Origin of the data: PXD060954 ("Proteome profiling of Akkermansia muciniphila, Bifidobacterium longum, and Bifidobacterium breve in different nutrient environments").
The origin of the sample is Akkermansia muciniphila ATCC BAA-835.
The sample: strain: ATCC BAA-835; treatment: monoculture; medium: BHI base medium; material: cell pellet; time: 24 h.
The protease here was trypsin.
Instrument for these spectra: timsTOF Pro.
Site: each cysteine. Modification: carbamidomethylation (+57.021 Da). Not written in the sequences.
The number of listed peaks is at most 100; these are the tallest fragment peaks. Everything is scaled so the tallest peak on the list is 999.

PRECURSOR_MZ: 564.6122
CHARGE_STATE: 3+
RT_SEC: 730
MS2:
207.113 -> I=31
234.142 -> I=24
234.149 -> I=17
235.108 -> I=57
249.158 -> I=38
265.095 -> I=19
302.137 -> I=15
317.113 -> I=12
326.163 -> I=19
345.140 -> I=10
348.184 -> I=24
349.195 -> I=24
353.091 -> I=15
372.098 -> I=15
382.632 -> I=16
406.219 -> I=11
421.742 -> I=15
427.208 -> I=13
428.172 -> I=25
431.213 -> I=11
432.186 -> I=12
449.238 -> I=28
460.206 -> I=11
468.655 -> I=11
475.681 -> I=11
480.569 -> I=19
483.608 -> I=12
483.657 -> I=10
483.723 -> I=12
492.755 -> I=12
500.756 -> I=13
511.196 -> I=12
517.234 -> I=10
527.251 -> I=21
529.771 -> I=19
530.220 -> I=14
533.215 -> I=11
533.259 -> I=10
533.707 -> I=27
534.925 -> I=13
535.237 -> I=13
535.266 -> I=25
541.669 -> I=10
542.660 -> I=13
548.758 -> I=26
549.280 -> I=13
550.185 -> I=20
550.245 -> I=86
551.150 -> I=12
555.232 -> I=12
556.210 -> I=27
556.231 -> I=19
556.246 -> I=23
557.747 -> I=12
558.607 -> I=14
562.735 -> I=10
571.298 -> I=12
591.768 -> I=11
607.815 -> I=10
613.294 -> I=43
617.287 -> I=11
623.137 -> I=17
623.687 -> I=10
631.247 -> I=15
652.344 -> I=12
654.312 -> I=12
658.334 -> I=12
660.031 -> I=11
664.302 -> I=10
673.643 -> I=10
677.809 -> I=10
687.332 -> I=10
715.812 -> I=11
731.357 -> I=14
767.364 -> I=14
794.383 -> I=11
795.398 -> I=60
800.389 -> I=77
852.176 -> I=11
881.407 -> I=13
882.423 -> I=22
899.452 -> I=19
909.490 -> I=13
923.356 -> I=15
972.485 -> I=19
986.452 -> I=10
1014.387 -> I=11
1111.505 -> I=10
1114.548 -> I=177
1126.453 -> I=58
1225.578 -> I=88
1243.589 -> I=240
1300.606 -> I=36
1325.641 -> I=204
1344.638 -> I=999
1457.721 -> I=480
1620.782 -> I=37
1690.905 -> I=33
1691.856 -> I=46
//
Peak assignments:
m/z 234.142: y2
m/z 550.245: y5
m/z 800.389: y7
m/z 899.452: y8
m/z 500.756: y9 2+
m/z 1114.548: y11
m/z 1243.589: y12
m/z 1344.638: y13
m/z 1457.721: y14
m/z 1620.782: y15
m/z 235.108: b2
m/z 449.238: b4
m/z 533.215: y5-NH3
m/z 882.423: y8-NH3
m/z 1225.578: y12-H2O
m/z 613.294: y12-H2O 2+
m/z 617.287: b6-H2O
m/z 1325.641: b13-H2O
m/z 207.113: a2
m/z 558.607: parent-H2O 3+
m/z 345.140: internal TEGG
Ranked matches:
1. AYITEGGTVHLSNDSK (99%)
PTMs: none
Chemical formula: C72H114N20O27
Calculated mass: 1690.8162 Da
Mass error: -0.9 ppm
Backbone bonds with an ion: 10 of 15
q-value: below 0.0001
Taxon: Akkermansia muciniphila